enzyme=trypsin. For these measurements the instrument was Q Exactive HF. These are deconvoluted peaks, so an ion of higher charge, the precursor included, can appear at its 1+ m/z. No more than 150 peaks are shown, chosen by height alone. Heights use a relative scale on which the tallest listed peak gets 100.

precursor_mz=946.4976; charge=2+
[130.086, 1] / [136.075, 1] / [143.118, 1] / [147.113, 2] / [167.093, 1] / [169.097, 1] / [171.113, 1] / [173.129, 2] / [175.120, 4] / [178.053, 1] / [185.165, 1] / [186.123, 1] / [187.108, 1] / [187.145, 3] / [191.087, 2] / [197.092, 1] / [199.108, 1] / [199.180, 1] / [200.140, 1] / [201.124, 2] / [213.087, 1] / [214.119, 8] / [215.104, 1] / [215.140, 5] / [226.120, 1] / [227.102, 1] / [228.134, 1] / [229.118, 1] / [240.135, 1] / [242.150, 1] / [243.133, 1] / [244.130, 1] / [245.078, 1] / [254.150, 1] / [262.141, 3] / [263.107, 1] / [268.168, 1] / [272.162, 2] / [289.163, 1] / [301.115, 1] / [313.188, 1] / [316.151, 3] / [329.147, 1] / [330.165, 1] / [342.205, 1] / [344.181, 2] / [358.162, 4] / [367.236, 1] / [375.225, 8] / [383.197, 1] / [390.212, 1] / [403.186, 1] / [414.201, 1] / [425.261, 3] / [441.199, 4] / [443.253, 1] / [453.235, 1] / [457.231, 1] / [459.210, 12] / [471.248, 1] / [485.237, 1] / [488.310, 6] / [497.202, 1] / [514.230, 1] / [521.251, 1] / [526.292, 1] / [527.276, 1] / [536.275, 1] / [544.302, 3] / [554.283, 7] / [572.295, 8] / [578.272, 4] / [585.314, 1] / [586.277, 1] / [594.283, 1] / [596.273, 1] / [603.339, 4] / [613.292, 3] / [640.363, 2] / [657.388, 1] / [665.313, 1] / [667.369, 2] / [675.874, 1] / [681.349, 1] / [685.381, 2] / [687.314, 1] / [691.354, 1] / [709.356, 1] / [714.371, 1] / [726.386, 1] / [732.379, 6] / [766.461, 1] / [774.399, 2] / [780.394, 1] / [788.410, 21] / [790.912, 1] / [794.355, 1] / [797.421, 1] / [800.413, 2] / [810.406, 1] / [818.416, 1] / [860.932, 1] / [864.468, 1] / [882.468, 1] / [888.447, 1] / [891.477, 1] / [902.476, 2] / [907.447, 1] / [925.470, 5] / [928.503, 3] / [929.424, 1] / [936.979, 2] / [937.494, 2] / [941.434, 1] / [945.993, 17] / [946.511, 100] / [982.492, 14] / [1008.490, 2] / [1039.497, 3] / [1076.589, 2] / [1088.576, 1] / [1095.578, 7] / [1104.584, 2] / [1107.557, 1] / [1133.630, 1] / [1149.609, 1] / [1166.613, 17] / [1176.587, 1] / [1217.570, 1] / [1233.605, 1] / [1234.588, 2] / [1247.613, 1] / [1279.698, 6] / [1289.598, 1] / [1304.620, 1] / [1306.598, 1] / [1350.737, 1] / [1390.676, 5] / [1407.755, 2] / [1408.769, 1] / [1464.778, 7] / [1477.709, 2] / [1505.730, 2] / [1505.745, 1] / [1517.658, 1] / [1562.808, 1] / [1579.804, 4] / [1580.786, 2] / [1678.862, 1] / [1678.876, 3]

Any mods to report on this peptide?
Yes, the peptide carries deamidation on N4.

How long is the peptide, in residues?
It contains 20 residues.

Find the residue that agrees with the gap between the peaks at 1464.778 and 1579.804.
The two peaks differ by 115.026; this matches asparagine (N) with deamidation, residue mass 115.027.

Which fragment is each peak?
175.120 y1 +R, 390.212 y4 +SGA, 521.251 y5 +M, 578.272 y6 +G, 691.354 y7 +I, 788.410 y8 +P, 925.470 y9 +H, 982.492 y10 +G, 1095.578 y11 +L, 1166.613 y12 +A, 1279.698 y13 +I, 1350.737 y14 +A, 675.874 y14^2, 1407.755 y15 +G, 1464.778 y16 +G, 1579.804 y17 +N(deam), 1678.876 y18 +V, 214.119 b2 +VN, 313.188 b3 +V, 485.237 b5 +N(deam)G, 613.292 b7 +GA, 726.386 b8 +I, 797.421 b9 +A, 1104.584 b12 +LGH, 888.447 y19-NH3^2, 197.092 b2-NH3, 596.273 b7-NH3, 709.356 b8-NH3, 780.394 b9-NH3, 186.123 a2, 1076.589 a12, 937.494 precursor-H2O^2, 143.118 internal LG-CO, 171.113 internal LG, 187.108 internal VN(deam)-CO, 215.104 internal VN(deam), 242.150 internal GAI, 268.168 internal PIG, 301.115 internal N(deam)GGA, 329.147 internal NVN(deam), 1408.769 y15 iso1

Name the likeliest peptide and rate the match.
{"VNVN(deam)GGAIALGHPIGMSGAR": "almost certain, 99%"}

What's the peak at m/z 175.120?
You are looking at y1 at m/z 175.120, which corresponds to the last residue (R), charge 1+.

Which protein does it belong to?
Probable acetyl-CoA acetyltransferase (SRIMR7_12435, A0ABY3Z019), residues 345 to 364.

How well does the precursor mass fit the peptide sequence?
Calculated m/z 946.4940 implies an error of +3.8 ppm.

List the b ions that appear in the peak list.
b2, b3, b5, b7, b8, b9 and b12.